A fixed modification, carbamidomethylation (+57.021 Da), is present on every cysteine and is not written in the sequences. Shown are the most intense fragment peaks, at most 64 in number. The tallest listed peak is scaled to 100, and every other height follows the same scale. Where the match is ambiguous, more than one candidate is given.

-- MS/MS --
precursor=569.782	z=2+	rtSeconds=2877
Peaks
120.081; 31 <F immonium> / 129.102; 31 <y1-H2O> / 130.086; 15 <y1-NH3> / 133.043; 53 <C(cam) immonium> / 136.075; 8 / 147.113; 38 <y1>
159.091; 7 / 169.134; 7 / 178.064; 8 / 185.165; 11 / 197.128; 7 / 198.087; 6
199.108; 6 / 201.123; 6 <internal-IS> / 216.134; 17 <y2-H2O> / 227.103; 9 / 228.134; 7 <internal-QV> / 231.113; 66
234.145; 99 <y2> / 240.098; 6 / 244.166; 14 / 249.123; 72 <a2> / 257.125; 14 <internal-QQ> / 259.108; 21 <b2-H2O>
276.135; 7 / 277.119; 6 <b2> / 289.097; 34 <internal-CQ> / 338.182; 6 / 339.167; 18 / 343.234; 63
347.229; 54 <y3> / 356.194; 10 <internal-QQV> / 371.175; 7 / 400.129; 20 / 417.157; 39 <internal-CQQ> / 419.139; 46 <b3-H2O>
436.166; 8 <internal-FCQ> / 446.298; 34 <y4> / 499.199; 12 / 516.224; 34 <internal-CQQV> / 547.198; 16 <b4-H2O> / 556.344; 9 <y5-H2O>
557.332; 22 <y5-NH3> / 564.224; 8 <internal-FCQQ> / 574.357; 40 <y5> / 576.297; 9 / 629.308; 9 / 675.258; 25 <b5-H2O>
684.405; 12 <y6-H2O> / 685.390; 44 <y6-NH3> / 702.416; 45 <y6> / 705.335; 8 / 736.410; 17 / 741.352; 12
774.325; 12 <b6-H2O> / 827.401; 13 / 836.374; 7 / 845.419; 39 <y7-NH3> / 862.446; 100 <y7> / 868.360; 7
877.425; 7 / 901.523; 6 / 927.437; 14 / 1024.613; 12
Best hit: EFCQQVISK
Reliability: very strong, 99%
Not ruled out: nothing close
Elemental formula: C49H79N13O16S
Bond coverage: 7 of 8
Order not shown by the fragments: E1-F2

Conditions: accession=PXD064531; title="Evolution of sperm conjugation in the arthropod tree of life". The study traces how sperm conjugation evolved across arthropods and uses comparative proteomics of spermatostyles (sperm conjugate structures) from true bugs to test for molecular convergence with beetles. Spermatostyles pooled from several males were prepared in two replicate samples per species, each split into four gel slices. Experimental condition: organism: Cuerna striata; material: spermatostyles (pooled from several males); extract: SDS-PAGE gel slice, in-gel tryptic digest; fraction: gel slice 2. Digestion of the proteins employed trypsin. MS used: Orbitrap Fusion Lumos.